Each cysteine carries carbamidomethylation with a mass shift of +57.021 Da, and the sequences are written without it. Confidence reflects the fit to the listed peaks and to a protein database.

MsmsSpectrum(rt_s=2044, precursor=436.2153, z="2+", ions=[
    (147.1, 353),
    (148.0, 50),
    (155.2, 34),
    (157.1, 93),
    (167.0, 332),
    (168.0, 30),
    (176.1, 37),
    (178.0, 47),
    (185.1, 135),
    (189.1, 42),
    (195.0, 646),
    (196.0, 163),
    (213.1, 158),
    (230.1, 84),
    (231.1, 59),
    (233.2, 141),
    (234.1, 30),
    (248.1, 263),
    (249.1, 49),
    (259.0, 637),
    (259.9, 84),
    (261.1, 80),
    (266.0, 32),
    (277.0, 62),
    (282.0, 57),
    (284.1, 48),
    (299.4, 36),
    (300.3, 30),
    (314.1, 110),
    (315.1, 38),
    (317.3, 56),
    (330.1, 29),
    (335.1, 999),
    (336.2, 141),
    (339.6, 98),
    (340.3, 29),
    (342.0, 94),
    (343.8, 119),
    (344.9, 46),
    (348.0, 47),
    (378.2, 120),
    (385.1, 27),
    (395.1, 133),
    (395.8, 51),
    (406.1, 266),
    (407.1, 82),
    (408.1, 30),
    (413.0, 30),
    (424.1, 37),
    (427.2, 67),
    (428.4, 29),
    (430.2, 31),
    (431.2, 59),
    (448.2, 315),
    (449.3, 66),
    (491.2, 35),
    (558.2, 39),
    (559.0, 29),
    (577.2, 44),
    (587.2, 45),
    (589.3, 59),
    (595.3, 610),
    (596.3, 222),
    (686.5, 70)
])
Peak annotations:
147.1	y1 +K
248.1	y2 +T
335.1	y3 +S
448.2	y4 +I
595.3	y5 +F
277.0	b2 +EM(ox)
424.1	b3 +F
230.1	y2-H2O
430.2	y4-H2O
431.2	y4-NH3
259.0	b2-H2O
406.1	b3-H2O
407.1	b3-H2O+i
449.3	y4+i
596.3	y5+i
Sequence: EM(ox)FISTK - 0.99
Modifications: oxidation on M2
Formula: C38H62N8O13S
Theoretical neutral mass: 870.4157 Da
Precursor mass error: +0.4 ppm
Explained intensity: 50%
Protein: Acetate kinase (ackA, D6GU68)
Protein positions: 365-371
Observed mass: 870.416 Da

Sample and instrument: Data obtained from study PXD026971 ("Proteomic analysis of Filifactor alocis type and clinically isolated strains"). The sample was obtained from Filifactor alocis. Sample conditions: material: cells; medium: fastidious anaerobe agar; time: 3 days; extract: tryptic digest (PreOmics iST). For digestion, trypsin was used. Spectra were recorded on Orbitrap Fusion using HCD fragmentation. The fragment scans are low resolution (about ±0.5 m/z).